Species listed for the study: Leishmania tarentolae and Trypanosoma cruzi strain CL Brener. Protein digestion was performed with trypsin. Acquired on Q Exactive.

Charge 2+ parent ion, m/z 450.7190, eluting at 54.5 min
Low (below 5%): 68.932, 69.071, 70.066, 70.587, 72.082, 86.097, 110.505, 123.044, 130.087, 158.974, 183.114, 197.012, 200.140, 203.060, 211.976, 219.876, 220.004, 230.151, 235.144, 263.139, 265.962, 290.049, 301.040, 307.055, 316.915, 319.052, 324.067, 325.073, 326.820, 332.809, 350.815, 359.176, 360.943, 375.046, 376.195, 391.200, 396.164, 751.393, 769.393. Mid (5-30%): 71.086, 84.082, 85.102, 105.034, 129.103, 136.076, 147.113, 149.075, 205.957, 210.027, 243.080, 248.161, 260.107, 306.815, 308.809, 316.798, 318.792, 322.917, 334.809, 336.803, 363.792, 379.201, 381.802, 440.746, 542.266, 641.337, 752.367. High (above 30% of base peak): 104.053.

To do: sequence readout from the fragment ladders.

Since the precursor at m/z 450.7190 has charge 2+, its neutral mass is 899.423 Da.

The y ladder begins at 19.018 (water plus a proton) and is read from the C-terminus:
y1 147.113: +128.095 = K
y2 248.161: +101.048 = T
y3 379.201: +131.040 = M
y4 542.266: +163.065 = Y
y5 641.337: +99.071 = V
y6 769.393: +128.056 = Q
Subtract the last y ion from the whole peptide (MH+): 131.04 = M

b series, read from the N-terminus, starting from a proton (1.007):
b2 260.107: +259.100 = possibly C(+57.02) + V, or M + Q
b3 359.176: +99.069 = V

Match: MQVYMTK, calculated mass 899.424 Da.

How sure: 99%
Marked peaks: y1 147.113, y2 248.161, y3 379.201, y4 542.266, y5 641.337, y6 769.393, b2 260.107, b3 359.176, y1-H2O 129.103, y1-NH3 130.087, y2-H2O 230.151, y6-NH3 752.367, y6-H2O^2+ 376.195, b2-NH3 243.080, VY-CO internal 235.144, VY internal 263.139, QVY internal 391.200, V immonium 72.082, K-NH3 immonium 84.082, M immonium 104.053, Y immonium 136.076